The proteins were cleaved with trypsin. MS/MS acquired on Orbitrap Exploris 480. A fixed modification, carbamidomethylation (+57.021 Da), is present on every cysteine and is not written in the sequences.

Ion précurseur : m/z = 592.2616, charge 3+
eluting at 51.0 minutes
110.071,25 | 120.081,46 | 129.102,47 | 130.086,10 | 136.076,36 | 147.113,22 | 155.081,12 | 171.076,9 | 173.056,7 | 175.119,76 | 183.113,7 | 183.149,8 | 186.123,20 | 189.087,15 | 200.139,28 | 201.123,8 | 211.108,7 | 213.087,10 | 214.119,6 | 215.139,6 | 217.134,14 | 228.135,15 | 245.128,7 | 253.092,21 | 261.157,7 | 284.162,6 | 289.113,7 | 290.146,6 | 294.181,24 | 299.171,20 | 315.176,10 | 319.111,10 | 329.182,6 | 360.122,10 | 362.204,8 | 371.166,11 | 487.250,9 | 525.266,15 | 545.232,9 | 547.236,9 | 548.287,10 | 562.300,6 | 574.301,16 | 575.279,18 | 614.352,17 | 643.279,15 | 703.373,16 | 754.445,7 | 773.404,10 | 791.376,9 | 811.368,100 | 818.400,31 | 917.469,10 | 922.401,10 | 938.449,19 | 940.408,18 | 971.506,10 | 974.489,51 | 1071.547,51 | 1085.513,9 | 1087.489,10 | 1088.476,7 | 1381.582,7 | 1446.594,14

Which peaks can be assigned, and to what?
mz,ion
175.12,y1 +R
290.15,y2 +D
643.28,y5 +SHE
811.37,y7 +PA
940.41,y8 +E
1087.49,y9 +F
1446.59,y12 +PDM[+15.9949]
228.14,b2 +NL
329.18,b3 +T
922.40,y8-H2O
211.11,b2-NH3
200.14,a2
360.12,int. PDM[+15.9949]
110.07,imm H
120.08,imm F

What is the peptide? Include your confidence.
1. NLTPDM[+15.9949]FEPASHEDR (very strong, 99%)

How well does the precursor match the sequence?
Using the theoretical m/z of 592.2615, one obtains an error of +0.1 ppm.

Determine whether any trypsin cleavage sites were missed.
Zero.